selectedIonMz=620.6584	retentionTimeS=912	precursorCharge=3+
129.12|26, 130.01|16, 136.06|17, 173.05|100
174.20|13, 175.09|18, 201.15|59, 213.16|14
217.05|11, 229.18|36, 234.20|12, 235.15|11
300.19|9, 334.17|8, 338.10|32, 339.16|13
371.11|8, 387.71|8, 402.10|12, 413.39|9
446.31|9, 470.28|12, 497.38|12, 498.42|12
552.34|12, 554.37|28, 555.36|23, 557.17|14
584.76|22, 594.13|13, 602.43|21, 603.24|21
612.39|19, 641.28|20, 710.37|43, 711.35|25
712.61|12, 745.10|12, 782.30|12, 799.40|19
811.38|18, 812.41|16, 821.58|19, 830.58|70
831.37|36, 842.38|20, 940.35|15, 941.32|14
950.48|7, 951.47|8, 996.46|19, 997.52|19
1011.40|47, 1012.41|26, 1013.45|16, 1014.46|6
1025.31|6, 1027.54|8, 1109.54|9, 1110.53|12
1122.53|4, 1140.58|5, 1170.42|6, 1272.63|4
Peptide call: TVGNSEYLGKTPGPGVQR
Match probability: 99%
Modified residues: none; Chemical formula: C80H130N24O27; Monoisotopic mass: 1858.9537 Da; Precursor mass error: -0.2 ppm; Bonds covered: 10 of 17; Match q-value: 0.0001; Precursor neutral mass: 1858.953 Da
Explained peaks:
Y immonium	136.06
a2	173.05
y1	175.09
b2	201.15
y3	402.10
y9++	470.28
y7	710.37
y7 iso1	711.35
y14++	745.10
y8	811.38
y16-H2O++	821.58
y16++	830.58
y10	996.46
y11	1109.54
a11	1122.53
y12	1272.63

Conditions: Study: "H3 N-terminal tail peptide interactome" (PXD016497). This one is from Xenopus laevis. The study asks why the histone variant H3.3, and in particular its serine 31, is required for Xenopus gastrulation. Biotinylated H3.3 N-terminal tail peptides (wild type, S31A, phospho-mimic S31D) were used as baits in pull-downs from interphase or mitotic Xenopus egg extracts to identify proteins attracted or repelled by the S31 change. Experimental condition: material: egg extract; extract: biotinylated H3.3 N-terminal tail peptide pull-down, streptavidin beads. Enzyme used for proteolysis: trypsin. Acquired on Orbitrap Fusion with HCD. Fragments were measured at unit resolution, so match them within 0.5 m/z.